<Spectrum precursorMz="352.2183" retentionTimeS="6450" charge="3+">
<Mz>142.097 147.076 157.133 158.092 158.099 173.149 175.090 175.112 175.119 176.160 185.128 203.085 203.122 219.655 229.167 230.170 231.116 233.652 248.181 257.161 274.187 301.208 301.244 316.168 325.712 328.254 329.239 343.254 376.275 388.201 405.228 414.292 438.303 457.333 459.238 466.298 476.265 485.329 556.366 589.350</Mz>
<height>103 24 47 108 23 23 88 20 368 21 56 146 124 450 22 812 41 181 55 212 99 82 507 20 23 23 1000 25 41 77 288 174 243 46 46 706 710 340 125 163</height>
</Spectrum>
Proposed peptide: [+229.1629]-VHLAMVR
Chance of being right: 99%
Calculated monoisotopic mass: 1053.6320 Da
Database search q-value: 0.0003
Protein match: Eukaryotic elongation factor 2 kinase (EEF2K, O00418)
Species: Homo sapiens
Observed mass: 1053.633 Da
Peaks accounted for:
175.119: y1
274.187: y2
405.228: y3
476.265: y4
589.350: y5
329.239: b1
466.298: b2
233.652: b2²⁺
325.712: b4²⁺
158.092: y1-NH3
257.161: y2-NH3
388.201: y3-NH3
459.238: y4-NH3
301.244: a1
438.303: a2
157.133: int LA-CO
175.090: int AM-CO
185.128: int LA
203.085: int AM
203.122: int MV-CO
231.116: int MV
316.168: int LAM
230.170: cleaved tag

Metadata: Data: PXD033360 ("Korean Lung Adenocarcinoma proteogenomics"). Sample from Homo sapiens. Proteogenomic study of lung adenocarcinoma in never-smokers lacking EGFR and ALK alterations, integrating genome, transcriptome and TMT-based proteome and phosphoproteome of tumors and adjacent normal tissue. Tumors were classified into proliferation, immune, angiogenesis and metabolism subgroups with distinct outcomes. Each run is one high-pH fraction of a TMT 10-plex set mixing several patients' samples. Protease: trypsin. Spectra were recorded on Q Exactive using HCD fragmentation.